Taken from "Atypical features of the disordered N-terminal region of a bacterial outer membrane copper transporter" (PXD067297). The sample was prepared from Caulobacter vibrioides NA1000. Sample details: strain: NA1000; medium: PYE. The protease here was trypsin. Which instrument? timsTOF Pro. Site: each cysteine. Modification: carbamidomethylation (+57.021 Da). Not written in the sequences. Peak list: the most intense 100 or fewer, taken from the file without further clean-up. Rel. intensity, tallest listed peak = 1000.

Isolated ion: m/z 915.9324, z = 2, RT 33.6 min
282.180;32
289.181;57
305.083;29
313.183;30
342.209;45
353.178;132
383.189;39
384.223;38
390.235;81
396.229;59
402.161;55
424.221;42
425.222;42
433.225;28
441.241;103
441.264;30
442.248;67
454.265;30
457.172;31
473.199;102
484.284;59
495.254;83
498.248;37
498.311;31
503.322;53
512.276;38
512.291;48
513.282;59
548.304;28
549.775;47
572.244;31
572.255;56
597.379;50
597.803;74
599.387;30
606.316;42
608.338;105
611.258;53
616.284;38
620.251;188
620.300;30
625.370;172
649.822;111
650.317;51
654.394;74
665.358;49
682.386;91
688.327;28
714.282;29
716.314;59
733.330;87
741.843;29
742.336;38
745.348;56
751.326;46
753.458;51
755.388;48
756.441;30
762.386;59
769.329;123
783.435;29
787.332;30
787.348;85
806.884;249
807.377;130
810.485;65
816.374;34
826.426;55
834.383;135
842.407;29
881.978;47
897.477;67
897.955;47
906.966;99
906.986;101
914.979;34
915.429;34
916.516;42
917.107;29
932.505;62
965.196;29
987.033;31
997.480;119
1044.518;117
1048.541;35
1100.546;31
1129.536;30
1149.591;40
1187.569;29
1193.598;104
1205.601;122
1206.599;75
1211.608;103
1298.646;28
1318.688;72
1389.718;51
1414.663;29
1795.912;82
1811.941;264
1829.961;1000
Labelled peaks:
y6+ 620.251
y7+ 733.330
y8+ 834.383
y10+ 1044.518
b6+ 572.255
b8+ 716.314
b9+ 787.348
b11+ 997.480
b13+ 1211.608
b14+ 1298.646
y8-H2O+ 816.374
b7-H2O+ 611.258
b9-H2O+ 769.329
b13-H2O+ 1193.598
Shortlist:
1. CLGGPSGSAPITISDQAAE | high, 90%
Elemental formula: C75H123N21O30S
Monoisotopic mass: 1829.8465 Da
Intensity explained: 18%
Cleavages seen: 7 of 18
Protein: Serine-pyruvate aminotransferase (CCNA_02687, A0A0H3CB84)
Organism: Caulobacter vibrioides
Measured neutral mass: 1829.850 Da
Residues whose order the peaks leave open: C1-S6, G7-S8, P10-I11, D15-E19